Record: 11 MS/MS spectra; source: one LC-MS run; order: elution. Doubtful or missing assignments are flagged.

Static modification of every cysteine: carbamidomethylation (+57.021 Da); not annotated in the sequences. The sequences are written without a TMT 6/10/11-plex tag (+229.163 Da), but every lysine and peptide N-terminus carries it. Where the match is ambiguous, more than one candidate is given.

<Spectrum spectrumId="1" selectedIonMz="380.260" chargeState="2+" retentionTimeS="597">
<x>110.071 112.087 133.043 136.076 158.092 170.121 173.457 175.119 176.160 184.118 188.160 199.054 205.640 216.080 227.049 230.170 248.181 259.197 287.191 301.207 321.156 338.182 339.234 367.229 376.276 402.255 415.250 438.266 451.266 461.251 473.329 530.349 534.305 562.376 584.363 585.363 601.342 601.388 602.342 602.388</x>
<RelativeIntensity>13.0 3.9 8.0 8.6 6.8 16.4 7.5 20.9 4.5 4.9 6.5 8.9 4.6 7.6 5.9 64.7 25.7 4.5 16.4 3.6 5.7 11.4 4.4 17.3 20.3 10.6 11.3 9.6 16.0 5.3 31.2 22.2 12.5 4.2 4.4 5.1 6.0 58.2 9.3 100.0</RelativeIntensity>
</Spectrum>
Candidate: no confident match

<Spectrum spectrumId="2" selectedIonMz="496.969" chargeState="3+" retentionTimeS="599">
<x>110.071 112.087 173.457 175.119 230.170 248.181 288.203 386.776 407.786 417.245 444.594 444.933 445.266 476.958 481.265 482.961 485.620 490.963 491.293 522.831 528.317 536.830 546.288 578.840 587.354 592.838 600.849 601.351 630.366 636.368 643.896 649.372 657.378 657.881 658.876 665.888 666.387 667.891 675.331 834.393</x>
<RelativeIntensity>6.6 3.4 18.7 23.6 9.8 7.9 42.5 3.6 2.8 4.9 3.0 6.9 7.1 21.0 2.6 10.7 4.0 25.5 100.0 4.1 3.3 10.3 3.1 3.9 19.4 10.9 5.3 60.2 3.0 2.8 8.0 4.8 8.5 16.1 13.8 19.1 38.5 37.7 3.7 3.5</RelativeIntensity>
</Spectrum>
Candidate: AKREEELR (fairly high, 85%)
Calculated monoisotopic mass: 1487.8826 Da
Protein match: Eukaryotic translation initiation factor 3 subunit A (EIF3A, Q14152)
Order not fixed by the main ion series: A1-R3
Peak annotations: imm R-NH3 = 112.087, y1 = 175.119, cleaved tag = 230.170, y2 = 288.203, b3++ = 407.786, y3 = 417.245, parent-H2O+++ = 490.963, parent-NH3+++ = 491.293, b5-NH3++ = 528.317, b5++ = 536.830, y4 = 546.288, b6-NH3++ = 592.838, b6++ = 601.351, y5 = 675.331

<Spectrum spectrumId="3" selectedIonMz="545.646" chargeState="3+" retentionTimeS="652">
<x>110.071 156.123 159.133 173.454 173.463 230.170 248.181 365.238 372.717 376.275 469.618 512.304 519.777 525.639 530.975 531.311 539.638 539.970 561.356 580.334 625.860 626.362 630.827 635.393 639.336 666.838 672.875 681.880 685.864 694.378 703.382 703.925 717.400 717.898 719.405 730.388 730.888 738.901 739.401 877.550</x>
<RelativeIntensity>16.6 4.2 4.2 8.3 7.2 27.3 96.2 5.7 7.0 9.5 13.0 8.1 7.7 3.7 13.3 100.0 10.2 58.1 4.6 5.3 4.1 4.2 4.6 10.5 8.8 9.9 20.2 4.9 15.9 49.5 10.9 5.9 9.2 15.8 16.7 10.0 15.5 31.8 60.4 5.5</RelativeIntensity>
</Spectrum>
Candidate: unidentified

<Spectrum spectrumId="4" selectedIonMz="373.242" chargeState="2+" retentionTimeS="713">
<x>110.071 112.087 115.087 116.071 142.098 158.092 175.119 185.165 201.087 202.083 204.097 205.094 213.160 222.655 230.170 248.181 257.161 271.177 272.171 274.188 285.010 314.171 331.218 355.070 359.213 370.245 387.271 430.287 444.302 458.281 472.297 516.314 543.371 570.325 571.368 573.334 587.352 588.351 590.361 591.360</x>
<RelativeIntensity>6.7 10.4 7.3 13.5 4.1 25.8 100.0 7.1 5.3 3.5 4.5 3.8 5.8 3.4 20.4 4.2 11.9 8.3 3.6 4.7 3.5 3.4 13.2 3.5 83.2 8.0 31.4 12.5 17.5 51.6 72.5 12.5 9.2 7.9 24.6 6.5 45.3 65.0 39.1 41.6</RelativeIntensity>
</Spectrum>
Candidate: unknown

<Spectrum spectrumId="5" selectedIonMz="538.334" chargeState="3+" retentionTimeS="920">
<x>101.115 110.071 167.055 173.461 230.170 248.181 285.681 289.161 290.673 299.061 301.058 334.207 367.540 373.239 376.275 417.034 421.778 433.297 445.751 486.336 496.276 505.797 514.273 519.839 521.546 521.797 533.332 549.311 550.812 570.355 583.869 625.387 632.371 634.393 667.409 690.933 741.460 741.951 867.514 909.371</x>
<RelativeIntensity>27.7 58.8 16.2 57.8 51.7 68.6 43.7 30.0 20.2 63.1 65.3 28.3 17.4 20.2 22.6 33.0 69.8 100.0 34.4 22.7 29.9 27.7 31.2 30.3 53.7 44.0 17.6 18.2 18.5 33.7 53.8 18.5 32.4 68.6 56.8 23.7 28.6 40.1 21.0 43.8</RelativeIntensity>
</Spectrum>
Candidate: no confident match

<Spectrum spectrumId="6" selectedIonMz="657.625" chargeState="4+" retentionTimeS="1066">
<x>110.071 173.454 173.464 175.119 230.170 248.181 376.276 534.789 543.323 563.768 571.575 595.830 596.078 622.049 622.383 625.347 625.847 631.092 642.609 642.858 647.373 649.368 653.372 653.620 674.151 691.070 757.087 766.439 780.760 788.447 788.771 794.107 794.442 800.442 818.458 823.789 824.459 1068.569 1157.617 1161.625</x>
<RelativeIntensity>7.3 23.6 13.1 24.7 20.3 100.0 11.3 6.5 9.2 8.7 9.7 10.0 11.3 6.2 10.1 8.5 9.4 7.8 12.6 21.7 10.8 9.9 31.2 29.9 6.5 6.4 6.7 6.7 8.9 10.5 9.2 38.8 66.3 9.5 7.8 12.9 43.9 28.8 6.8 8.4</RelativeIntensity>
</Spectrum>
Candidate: unassigned

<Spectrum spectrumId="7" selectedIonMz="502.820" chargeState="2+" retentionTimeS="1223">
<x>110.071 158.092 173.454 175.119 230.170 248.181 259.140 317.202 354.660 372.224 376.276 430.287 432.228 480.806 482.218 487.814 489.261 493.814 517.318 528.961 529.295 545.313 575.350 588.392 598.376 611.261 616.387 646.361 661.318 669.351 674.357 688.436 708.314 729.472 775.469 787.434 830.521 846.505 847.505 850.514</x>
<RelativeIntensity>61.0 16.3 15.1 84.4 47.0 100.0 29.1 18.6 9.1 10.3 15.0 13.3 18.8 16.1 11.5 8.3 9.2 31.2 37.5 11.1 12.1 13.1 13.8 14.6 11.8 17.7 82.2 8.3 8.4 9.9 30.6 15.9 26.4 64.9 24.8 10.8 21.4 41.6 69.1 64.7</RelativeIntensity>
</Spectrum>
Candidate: SISVLTR (fairly high, 90%)
Calculated monoisotopic mass: 1003.6229 Da
Order not fixed by the main ion series: none
Peak annotations: y1-NH3 = 158.092, y1 = 175.119, cleaved tag = 230.170, y2-NH3 = 259.140, b1 = 317.202, y3-NH3 = 372.224, b2 = 430.287, parent-H2O++ = 493.814, b3 = 517.318, y5 = 575.350, a4 = 588.392, b4-H2O = 598.376, b4 = 616.387, y6 = 688.436, b5 = 729.472, b6 = 830.521

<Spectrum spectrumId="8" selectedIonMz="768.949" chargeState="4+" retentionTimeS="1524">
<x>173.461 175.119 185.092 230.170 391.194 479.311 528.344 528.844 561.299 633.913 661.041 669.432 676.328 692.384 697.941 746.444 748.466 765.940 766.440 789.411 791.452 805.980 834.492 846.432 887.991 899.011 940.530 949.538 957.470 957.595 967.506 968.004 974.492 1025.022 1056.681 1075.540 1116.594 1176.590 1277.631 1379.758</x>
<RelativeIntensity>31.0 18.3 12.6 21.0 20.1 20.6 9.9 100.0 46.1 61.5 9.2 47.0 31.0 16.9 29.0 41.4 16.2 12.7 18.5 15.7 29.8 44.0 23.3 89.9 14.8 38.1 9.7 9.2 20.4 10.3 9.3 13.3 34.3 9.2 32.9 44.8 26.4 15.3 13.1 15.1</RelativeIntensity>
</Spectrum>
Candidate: none found

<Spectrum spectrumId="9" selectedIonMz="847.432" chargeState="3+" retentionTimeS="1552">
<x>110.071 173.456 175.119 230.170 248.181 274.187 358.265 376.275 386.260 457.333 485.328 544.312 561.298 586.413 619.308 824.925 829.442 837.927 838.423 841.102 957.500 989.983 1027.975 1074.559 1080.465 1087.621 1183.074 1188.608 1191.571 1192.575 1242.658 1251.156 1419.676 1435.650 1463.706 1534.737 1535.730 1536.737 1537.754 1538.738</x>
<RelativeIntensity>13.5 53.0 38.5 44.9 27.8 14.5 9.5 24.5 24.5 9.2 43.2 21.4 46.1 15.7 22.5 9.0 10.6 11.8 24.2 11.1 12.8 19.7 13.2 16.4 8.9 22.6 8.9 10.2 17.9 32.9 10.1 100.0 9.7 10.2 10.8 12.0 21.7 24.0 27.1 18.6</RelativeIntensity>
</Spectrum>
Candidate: unidentified

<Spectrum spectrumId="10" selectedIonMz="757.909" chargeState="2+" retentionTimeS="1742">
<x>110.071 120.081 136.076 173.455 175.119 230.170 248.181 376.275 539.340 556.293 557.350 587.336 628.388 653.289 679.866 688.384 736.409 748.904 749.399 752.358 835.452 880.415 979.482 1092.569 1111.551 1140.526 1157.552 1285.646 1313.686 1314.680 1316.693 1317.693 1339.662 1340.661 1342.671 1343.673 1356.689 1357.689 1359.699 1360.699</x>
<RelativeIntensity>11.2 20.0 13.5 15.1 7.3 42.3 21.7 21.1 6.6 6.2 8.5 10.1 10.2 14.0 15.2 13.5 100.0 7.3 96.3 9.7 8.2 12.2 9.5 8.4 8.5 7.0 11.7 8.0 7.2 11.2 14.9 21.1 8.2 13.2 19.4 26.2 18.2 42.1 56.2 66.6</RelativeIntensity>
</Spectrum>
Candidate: none found

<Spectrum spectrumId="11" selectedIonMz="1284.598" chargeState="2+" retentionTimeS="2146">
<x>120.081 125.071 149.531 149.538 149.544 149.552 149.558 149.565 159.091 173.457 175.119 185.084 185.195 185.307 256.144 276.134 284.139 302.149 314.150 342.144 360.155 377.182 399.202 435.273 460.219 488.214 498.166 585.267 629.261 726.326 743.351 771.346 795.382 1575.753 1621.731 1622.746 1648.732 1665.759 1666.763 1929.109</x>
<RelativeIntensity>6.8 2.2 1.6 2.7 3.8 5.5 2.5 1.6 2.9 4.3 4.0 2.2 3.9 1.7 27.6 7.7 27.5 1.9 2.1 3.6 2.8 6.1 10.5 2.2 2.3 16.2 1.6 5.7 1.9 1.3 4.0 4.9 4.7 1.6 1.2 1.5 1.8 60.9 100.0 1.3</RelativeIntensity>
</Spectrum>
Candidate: none found

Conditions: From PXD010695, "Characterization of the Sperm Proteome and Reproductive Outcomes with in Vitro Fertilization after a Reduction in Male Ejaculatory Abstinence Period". Organism of origin: Homo sapiens. Conditions of this sample: material: sperm from semen; clinical group: normal. The proteins had been digested by trypsin. The mass spectrometer used was Orbitrap Fusion, with HCD as the fragmentation method.